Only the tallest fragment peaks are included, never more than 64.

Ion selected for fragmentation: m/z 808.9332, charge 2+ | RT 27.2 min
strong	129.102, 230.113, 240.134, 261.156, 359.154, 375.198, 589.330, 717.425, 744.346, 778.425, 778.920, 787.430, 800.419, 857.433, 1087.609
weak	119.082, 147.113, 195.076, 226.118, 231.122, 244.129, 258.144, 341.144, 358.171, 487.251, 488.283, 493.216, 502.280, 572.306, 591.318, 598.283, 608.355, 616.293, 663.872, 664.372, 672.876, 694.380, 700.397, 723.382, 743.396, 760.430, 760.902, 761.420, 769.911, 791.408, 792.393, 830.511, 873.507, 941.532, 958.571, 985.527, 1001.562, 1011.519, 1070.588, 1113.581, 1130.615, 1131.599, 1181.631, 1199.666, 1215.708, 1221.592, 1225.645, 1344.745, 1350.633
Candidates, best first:
* (carb)-TQEKEQIKTLNNK (90%)
* TQEKEQIK(carb)TLNNK (10%)
PTMs: carbamylation on the N-terminus
Molecular formula: C67H117N21O25
Calculated monoisotopic mass: 1615.8529 Da
Cleavages seen: 11 of 12
Identified fragments for the leading candidate: 129.102 is y1-H2O | 147.113 is y1 | 244.129 is y2-NH3 | 261.156 is y2 | 358.171 is y3-NH3 | 375.198 is y3 | 488.283 is y4 | 572.306 is y5-NH3 | 589.330 is y5 | 608.355 is y10²⁺ | 663.872 is y11-H2O²⁺ | 664.372 is y11-H2O²⁺+i | 672.876 is y11²⁺ | 700.397 is y6-NH3 | 717.425 is y6 | 800.419 is precursor-NH3²⁺ | 830.511 is y7 | 941.532 is y8-NH3 | 958.571 is y8 | 1011.519 is b8-NH3 | 1070.588 is y9-NH3 | 1087.609 is y9 | 1215.708 is y10 | 1225.645 is b10-NH3 | 1344.745 is y11

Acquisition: Taxonomy: Homo sapiens. The enzyme used for digestion was trypsin. Peptides were fragmented with HCD.